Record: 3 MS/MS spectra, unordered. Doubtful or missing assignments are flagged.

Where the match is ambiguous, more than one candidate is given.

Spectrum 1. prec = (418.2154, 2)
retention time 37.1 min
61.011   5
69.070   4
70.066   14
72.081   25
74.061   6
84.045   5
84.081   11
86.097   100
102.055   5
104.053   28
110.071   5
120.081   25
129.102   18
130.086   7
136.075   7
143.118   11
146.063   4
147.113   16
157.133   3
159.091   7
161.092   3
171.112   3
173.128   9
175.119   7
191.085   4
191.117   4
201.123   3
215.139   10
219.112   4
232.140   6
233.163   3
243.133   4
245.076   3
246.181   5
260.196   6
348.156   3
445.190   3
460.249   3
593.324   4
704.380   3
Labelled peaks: 147.11 (y1 +K); 260.20 (y2 +I); 704.38 (y6); 129.10 (y1-H2O); 130.09 (y1-NH3); 191.09 (a2); 173.13 (int. SI-CO); 201.12 (int. SI); 215.14 (int. IE-CO); 243.13 (int. IE); 245.08 (int. ED); 445.19 (int. SIED); 84.05 (E-H2O immonium); 84.08 (K-NH3 immonium); 86.10 (L/I immonium); 102.06 (E immonium); 104.05 (M immonium)
Top hit: MSIEDIK, probability 95%
Precursor error: +0.6 ppm; Backbone bonds with an ion: 3 of 6; Residues whose order the peaks leave open: S2-D5

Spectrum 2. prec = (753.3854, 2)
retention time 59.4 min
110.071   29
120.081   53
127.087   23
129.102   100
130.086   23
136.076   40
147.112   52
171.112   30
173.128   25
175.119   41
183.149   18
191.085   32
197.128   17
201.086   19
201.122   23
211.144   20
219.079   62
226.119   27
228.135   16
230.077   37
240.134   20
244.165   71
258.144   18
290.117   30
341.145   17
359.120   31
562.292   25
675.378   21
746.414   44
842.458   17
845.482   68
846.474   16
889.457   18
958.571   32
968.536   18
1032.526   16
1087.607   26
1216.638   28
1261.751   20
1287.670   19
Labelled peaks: 175.12 (y1 +R); 562.29 (b5); 675.38 (b6 +L); 746.41 (b7 +A); 1216.64 (b11); 136.08 (Y immonium)
Top hit: GYLIDLAELNNDR, probability 60% or SIERSEGAEGAISAK picked at isotope +1, probability 15% or anything else, probability 25%
More than one sequence is compatible with the scan.

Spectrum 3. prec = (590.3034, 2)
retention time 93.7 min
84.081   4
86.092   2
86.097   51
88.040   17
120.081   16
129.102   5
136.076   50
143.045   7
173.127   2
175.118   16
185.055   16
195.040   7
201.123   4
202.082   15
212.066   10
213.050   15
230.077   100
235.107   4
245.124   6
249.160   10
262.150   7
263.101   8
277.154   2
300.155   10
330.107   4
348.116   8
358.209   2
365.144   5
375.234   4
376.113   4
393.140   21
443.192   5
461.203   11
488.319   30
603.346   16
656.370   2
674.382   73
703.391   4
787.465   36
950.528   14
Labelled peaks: nothing assigned
Top hit: no reliable match

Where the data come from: Protein cleavage by trypsin. Measured on Q Exactive.